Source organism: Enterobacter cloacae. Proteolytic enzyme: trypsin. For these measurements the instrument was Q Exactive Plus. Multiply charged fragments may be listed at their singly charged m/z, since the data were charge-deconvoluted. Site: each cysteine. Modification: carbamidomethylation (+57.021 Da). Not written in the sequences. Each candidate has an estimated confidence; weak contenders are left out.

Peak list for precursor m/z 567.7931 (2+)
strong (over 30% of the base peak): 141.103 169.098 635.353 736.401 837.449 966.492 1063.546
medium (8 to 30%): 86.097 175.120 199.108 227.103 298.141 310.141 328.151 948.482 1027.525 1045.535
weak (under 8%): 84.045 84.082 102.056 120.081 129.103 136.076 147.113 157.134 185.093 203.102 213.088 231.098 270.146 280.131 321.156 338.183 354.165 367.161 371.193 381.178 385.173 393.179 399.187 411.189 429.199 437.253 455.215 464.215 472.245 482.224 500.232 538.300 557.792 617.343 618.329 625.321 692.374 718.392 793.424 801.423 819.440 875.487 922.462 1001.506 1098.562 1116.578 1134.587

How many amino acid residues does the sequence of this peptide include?
It has 10 residues.

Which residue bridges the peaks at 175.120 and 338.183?
The two peaks differ by 163.063; this matches tyrosine (Y), residue mass 163.063.

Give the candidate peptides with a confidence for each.
1. APETTPTVYR | confident

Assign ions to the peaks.
175.120 y1, 338.183 y2, 437.253 y3, 538.300 y4, 635.353 y5, 736.401 y6, 837.449 y7, 966.492 y8, 1063.546 y9, 169.098 b2, 298.141 b3, 399.187 b4, 500.232 b5, 321.156 y2-NH3, 617.343 y5-H2O, 618.329 y5-NH3, 718.392 y6-H2O, 819.440 y7-H2O, 948.482 y8-H2O, 1045.535 y9-H2O, 280.131 b3-H2O, 381.178 b4-H2O, 482.224 b5-H2O, 141.103 a2, 270.146 a3, 371.193 a4, 472.245 a5, 1134.587 p, 185.093 int. TT-H2O, 199.108 int. TP, 203.102 int. TT, 213.088 int. ET-H2O, 227.103 int. PE, 231.098 int. ET, 310.141 int. PET-H2O, 328.151 int. PET, 429.199 int. PETT, 84.045 E-H2O immonium, 102.056 E immonium, 136.076 Y immonium

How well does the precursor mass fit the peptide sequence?
Calc. m/z 567.7931, error 0.0 ppm.

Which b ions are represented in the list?
b2, b3, b4 and b5.